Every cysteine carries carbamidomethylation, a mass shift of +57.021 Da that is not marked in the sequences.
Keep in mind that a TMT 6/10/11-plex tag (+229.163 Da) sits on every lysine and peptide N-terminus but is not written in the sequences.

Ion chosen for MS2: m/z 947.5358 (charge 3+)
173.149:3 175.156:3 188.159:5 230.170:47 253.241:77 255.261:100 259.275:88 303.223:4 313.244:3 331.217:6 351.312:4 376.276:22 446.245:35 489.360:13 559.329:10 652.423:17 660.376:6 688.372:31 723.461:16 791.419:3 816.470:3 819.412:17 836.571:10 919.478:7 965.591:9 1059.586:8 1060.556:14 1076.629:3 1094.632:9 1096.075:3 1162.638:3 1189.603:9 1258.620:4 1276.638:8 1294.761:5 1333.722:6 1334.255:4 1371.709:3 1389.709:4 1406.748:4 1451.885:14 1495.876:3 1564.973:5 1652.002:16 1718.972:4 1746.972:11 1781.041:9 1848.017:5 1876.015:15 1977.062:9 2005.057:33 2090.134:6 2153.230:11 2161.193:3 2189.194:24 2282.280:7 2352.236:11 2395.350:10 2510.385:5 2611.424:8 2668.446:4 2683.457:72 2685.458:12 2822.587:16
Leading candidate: TDLEMQIESLKEELAYLK 99%
Chemical formula: C119[13C]12H217N24[15N]3O39S | Monoisotopic mass: 2839.5861 Da | Precursor error: -0.2 ppm | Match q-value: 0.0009 | Species: Mus musculus | Precursor neutral mass: 2839.586 Da
Peak annotations: y1 (376.28), y2 (489.36), y3 (652.42), y4 (723.46), y6 (965.59), y7 (1094.63), y8 (1451.89), y9 (1564.97), y10 (1652.00), y11 (1781.04), y14 (2153.23), y15 (2282.28), y16 (2395.35), y17 (2510.39), b1 (331.22), b2 (446.25), b3 (559.33), b4 (688.37), b5 (819.41), b7 (1060.56), b8 (1189.60), b9 (1276.64), b10 (1389.71), b11 (1746.97), b12 (1876.02), b13 (2005.06), b15 (2189.19), b16 (2352.24), b9-H2O (1258.62), b10-H2O (1371.71), a1 (303.22), a4 (660.38), a5 (791.42), a11 (1718.97), a12 (1848.02), a13 (1977.06), a15 (2161.19), tag ion (230.17)

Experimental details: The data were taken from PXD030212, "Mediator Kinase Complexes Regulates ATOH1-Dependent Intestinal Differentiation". The sample was sourced from Mus musculus. The sample: material: small intestinal organoids. Proteolysis: trypsin. The mass spectrometer was Orbitrap Exploris 480.